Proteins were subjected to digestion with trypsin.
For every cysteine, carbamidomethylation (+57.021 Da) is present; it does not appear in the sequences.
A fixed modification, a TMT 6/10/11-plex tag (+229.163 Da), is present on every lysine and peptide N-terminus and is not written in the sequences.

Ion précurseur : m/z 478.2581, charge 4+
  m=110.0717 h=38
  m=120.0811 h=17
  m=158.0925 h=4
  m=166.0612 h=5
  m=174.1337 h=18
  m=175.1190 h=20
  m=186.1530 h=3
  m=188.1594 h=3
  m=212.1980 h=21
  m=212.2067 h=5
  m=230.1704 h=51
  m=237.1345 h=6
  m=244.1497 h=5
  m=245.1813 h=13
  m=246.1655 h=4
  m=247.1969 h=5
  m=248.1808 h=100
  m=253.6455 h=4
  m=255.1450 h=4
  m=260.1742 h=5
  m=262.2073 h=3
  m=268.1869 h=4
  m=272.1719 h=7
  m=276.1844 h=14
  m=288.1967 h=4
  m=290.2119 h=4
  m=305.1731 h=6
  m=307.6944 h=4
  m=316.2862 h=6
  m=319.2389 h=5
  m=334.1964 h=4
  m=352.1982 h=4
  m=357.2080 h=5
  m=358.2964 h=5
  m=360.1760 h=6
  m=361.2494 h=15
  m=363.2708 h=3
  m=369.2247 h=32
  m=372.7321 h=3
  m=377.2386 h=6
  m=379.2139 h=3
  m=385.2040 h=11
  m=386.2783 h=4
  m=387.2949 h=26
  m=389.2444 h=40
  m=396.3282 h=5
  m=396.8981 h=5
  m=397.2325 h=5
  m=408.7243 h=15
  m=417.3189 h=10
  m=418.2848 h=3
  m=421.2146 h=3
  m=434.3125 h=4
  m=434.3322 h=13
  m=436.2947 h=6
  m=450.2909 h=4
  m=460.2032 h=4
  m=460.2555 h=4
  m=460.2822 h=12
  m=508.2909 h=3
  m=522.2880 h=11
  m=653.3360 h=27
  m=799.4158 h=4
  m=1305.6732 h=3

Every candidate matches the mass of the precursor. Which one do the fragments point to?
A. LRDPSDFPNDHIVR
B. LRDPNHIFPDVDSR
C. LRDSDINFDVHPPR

C - LRDSDINFDVHPPR.

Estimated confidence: firm
Peak assignments: 230.1704 = whole tag; 110.0717 = imm. H; 369.2247 = y3; 653.3360 = b9^2+; 175.1190 = y1; 120.0811 = imm. F; 408.7243 = b5^2+; 522.2880 = b7^2+; 272.1719 = y2; 799.4158 = b5-17; 158.0925 = y1-17; 352.1982 = y3-17; 307.6944 = b3^2+; 253.6455 = y4^2+; 255.1450 = y2-17; 1305.6732 = b9